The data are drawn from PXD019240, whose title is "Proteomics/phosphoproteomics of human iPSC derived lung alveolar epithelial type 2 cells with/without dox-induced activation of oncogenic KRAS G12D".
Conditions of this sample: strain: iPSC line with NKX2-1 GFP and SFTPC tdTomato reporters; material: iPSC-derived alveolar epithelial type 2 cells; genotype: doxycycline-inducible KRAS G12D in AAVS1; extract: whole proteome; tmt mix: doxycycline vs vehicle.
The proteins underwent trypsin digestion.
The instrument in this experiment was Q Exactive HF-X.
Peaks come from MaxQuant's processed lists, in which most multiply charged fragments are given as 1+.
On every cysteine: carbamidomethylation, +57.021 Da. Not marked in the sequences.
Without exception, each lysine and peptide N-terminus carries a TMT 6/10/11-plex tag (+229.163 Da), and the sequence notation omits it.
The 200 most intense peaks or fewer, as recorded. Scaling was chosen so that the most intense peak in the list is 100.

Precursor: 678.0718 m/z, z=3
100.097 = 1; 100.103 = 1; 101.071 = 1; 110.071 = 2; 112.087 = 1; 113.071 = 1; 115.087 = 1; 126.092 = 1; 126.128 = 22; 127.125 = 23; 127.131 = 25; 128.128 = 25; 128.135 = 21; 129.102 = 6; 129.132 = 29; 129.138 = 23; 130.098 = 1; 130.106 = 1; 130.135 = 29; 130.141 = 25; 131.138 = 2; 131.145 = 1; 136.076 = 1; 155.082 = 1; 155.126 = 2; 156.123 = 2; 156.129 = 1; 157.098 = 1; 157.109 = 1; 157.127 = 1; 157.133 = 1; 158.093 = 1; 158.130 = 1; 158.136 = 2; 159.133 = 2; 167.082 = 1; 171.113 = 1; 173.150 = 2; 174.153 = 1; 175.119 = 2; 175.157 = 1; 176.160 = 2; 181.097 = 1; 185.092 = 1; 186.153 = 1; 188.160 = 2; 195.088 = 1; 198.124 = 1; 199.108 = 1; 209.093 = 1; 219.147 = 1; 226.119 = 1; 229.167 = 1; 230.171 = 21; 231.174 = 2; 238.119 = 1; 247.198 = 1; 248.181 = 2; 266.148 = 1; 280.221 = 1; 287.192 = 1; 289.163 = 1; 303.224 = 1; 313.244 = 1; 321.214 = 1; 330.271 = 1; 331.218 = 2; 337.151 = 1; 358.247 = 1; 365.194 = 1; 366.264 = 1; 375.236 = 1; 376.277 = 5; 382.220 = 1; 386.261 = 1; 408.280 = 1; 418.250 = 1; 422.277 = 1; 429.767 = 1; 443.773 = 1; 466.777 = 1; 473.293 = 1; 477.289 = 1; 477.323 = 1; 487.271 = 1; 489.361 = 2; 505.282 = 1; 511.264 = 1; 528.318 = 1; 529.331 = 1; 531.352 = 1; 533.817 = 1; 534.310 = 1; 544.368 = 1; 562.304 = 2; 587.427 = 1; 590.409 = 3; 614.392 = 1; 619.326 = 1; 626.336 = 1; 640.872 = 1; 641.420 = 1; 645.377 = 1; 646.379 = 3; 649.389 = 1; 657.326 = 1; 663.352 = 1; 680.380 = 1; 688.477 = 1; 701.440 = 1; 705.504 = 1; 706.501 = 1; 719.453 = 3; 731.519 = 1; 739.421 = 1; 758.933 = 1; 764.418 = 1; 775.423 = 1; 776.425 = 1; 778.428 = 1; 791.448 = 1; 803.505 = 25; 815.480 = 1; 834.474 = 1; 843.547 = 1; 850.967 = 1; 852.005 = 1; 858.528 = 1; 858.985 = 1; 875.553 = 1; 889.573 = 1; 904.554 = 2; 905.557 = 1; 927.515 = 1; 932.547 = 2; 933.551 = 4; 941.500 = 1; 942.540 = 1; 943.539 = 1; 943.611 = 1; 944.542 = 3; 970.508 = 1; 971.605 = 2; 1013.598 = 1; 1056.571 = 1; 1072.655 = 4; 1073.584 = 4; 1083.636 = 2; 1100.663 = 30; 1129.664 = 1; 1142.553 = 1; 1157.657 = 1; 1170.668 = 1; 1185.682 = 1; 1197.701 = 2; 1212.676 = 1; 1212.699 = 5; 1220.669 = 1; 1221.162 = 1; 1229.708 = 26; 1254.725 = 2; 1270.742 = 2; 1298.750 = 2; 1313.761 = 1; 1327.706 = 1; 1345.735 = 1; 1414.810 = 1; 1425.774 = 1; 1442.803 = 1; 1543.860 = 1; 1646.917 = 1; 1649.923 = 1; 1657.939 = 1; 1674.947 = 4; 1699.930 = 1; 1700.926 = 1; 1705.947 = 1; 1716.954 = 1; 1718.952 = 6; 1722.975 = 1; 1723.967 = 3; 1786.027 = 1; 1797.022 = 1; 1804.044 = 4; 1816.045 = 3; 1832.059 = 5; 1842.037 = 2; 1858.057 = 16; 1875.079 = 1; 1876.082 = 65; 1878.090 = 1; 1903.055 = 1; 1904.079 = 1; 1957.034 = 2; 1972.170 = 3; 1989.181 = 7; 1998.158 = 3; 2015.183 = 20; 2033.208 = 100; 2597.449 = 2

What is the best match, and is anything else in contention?
TKDEPQRETLK (confidence 99%)

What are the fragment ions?
  101.071 immonium Q
  112.087 immonium R-NH3
  126.128 tag reporter
  127.125 tag reporter
  127.131 tag reporter
  128.128 tag reporter
  128.135 tag reporter
  129.132 tag reporter
  129.138 tag reporter
  130.135 tag reporter
  130.141 tag reporter
  131.138 tag reporter
  131.145 tag reporter
  230.171 tag ion
  231.174 tag ion M+1
  287.192 y(3)-NH3^2
  303.224 a(1)
  331.218 b(1)
  376.277 y(1)
  382.220 PQR internal
  429.767 y(5)-NH3^2
  466.777 b(4)^2
  489.361 y(2)
  511.264 EPQR internal
  590.409 y(3)
  688.477 b(2)
  701.440 y(4)-H2O
  719.453 y(4)
  803.505 b(3)
  858.528 y(5)-NH3
  875.553 y(5)
  904.554 a(4)
  905.557 a(4) M+1
  932.547 b(4)
  1083.636 y(7)-NH3
  1100.663 y(7)
  1129.664 a(6)
  1157.657 b(6)
  1212.676 y(8)-NH3
  1229.708 y(8)
  1313.761 b(7)
  1327.706 y(9)-NH3
  1414.810 a(8)
  1425.774 b(8)-NH3
  1442.803 b(8)
  1543.860 b(9)

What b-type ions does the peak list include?
b1, b2, b3, b4, b6, b7, b8 and b9.

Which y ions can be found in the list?
y1, y2, y3, y4, y5, y7 and y8.

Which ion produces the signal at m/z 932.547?
m/z 932.547 corresponds to b(4), i.e. the first 4 residues (TKDE), charge 1+.

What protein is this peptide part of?
CD9 antigen (CD9, P21926), residues 134 to 144.